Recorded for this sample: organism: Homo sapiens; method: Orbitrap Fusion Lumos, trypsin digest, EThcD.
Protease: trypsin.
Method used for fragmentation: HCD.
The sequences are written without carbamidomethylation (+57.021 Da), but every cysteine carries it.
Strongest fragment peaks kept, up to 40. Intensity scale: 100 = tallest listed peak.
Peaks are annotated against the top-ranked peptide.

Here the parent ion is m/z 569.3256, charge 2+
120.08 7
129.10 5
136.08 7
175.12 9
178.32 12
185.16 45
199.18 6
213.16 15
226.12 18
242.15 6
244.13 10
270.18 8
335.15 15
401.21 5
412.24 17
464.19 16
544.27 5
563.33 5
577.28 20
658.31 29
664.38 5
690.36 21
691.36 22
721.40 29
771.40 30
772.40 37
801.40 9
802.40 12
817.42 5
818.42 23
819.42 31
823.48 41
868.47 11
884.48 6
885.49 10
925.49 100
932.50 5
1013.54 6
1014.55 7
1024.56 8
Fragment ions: 175.12 y1, 563.33 y4, 664.38 y5, 721.40 y6, 868.47 y7, 925.49 y8, 1024.56 y9, 213.16 b2, 270.18 b3, 185.16 a2, 120.08 immonium F
Possible peptides:
- LVGFGTFLQR, 75%
- LVGFGTFIQR, 20%
The I/L forms fit the peaks equally well.
Precursor neutral mass: 1136.637 Da